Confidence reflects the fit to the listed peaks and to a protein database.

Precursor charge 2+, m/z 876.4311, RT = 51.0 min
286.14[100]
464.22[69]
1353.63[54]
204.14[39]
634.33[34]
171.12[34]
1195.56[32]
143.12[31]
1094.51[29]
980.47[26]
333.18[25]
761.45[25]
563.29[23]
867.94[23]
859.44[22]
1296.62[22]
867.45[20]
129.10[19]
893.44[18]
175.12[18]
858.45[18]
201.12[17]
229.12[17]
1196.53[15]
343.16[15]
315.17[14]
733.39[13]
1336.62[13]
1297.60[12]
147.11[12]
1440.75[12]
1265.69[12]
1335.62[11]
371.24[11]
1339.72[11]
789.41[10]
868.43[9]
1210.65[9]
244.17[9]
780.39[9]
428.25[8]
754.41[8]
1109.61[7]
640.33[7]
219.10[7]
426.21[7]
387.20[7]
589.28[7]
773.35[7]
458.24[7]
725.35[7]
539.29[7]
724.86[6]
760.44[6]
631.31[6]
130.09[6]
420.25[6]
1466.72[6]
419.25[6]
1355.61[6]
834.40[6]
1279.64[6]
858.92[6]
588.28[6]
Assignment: GIDLGTTNSC[+57.0215]VAVMEGK, probability 0.99
Calculated monoisotopic mass: 1750.8230 Da
Precursor mass error: +14.1 ppm
Intensity explained: 64%
Source protein: Stress-70 protein, mitochondrial (HSPA9, P38646)
Residues: 57-73
Taxon: Homo sapiens
Precursor neutral mass: 1750.848 Da
Cleavage: one end was not made by the enzyme
Order not fixed by the main ion series: G1-I2, C10-V11
Annotation:
286.14[100] = b3
464.22[69] = y4
1353.63[54] = y13
204.14[39] = y2
634.33[34] = y6
171.12[34] = b2
1195.56[32] = y11
143.12[31] = a2
1094.51[29] = y10
980.47[26] = y9
333.18[25] = y3
761.45[25] = ?
563.29[23] = y5
867.94[23] = ?
859.44[22] = ?
1296.62[22] = y12
867.45[20] = ?
129.10[19] = y1-H2O
893.44[18] = y8
175.12[18] = ?
858.45[18] = ?
201.12[17] = internal-ID-CO
229.12[17] = internal-ID
1196.53[15] = ?
343.16[15] = ?
315.17[14] = y3-H2O
733.39[13] = ?
1336.62[13] = y13-NH3
1297.60[12] = ?
147.11[12] = y1
1440.75[12] = ?
1265.69[12] = ?
1335.62[11] = y13-H2O
371.24[11] = ?
1339.72[11] = ?
789.41[10] = ?
868.43[9] = ?
1210.65[9] = ?
244.17[9] = ?
780.39[9] = ?
428.25[8] = ?
754.41[8] = ?
1109.61[7] = ?
640.33[7] = ?
219.10[7] = ?
426.21[7] = ?
387.20[7] = ?
589.28[7] = y11-H2O++
773.35[7] = ?
458.24[7] = ?
725.35[7] = y14-NH3++
539.29[7] = b6-H2O
724.86[6] = y14-H2O++
760.44[6] = ?
631.31[6] = ?
130.09[6] = y1-NH3
420.25[6] = ?
1466.72[6] = y14
419.25[6] = ?
1355.61[6] = ?
834.40[6] = ?
1279.64[6] = ?
858.92[6] = ?
588.28[6] = ?

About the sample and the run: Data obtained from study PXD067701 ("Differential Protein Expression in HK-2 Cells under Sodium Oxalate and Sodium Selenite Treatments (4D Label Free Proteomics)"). The sample derives from Homo sapiens. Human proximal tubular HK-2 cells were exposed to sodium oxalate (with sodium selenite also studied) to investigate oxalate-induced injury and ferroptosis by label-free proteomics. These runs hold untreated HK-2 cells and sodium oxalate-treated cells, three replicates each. Sample details: strain: HK-2; material: cells. Digestion of the proteins employed trypsin. Precursors were fragmented using HCD; instrument: Q Exactive.